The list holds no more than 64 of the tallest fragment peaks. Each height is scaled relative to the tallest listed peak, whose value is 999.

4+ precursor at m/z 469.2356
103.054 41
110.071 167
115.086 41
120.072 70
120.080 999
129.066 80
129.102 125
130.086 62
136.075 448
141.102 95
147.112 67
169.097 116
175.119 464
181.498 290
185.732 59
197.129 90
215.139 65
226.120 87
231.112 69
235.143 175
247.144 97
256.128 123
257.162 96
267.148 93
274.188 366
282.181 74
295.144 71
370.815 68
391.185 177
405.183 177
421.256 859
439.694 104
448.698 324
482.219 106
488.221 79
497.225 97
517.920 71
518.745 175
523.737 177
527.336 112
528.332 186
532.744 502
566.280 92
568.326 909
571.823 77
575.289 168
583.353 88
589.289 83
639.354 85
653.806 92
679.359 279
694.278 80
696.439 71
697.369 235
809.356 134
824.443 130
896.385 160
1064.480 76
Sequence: GANKDEGHSPALEFFVR (confidence 99%)
Modifications: none | Formula: C83H124N24O26 | Mass error: +0.8 ppm | Backbone bonds with an ion: 10 of 16 | Protein: RNA methyltransferase (TGME49_285950, S8F8I2) | Taxon: Toxoplasma gondii | Neutral mass: 1872.913 Da | Order not fixed by the main ion series: G1-A2, N3-H8
Peak labels:
| m/z | ion |
|---|---|
| 120.080 | F immonium |
| 568.326 | y4 |
| 421.256 | y3 |
| 532.744 | b11++ |
| 175.119 | y1 |
| 274.188 | y2 |
| 448.698 | b9++ |
| 679.359 | y5-H2O |
| 697.369 | y5 |
| 523.737 | b11-H2O++ |
| 405.183 | b8++ |
| 110.071 | H immonium |
| 896.385 | b9 |
| 809.356 | b8 |
| 256.128 | internal-SPA |
| 169.097 | internal-PA |
| 439.694 | b9-H2O++ |
| 247.144 | internal-FV |
| 497.225 | b10++ |
| 257.162 | y2-NH3 |
| 141.102 | internal-PA-CO |
| 267.148 | internal-FF-CO |
| 653.806 | b13++ |
| 589.289 | b12++ |
| 129.066 | b2 |
| 488.221 | b10-H2O++ |
| 1064.480 | b11 |
| 282.181 | internal-PAL |
| 295.144 | internal-FF |

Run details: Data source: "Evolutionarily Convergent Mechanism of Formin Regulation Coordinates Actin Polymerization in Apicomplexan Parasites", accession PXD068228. Organism of origin: Toxoplasma gondii ME49. Conditions of this sample: strain: ME49; extract: in-gel tryptic digest. Enzyme: trypsin. Measured on Orbitrap Eclipse.